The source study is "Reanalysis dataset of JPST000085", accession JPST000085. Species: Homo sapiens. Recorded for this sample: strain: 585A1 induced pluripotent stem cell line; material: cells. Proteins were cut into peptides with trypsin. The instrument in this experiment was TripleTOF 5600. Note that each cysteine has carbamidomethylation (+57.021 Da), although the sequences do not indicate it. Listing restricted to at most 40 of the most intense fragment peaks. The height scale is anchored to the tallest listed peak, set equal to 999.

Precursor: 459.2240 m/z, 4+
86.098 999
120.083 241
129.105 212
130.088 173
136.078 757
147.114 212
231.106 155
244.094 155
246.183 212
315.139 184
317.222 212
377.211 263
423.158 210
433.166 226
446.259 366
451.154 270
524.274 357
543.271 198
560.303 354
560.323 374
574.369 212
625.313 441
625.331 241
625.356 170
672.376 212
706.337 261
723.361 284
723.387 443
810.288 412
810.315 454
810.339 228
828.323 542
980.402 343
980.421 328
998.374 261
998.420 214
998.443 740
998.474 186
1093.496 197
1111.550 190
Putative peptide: EDSHPFDLGLYNEAVK (0.99)
Molecular formula: C82H120N20O28 | Error: +4.8 ppm | Intensity explained: 52% | Cleavages seen: 8 of 15 | Source protein: Replication protein A 14 kDa subunit (RPA3, P35244) | Residues: 89-104 | Species: Homo sapiens | Order taken from the database: E1-D7, L8-G9
Interpreted peaks:
86.098 999 imm. L/I
120.083 241 imm. F
129.105 212 ?
130.088 173 y1-NH3
136.078 757 imm. Y
147.114 212 y1
231.106 155 ?
244.094 155 internal NE
246.183 212 y2
315.139 184 ?
317.222 212 y3
377.211 263 ?
423.158 210 ?
433.166 226 ?
446.259 366 y4
451.154 270 b4-H2O
524.274 357 ?
543.271 198 y5-NH3
560.303 354 y5
560.323 374 ?
574.369 212 ?
625.313 441 ?
625.331 241 ?
625.356 170 ?
672.376 212 ?
706.337 261 y6-NH3
723.361 284 y6
723.387 443 ?
810.288 412 ?
810.315 454 b7-H2O
810.339 228 ?
828.323 542 b7
980.402 343 b9-H2O
980.421 328 ?
998.374 261 ?
998.420 214 b9
998.443 740 ?
998.474 186 ?
1093.496 197 b10-H2O
1111.550 190 ?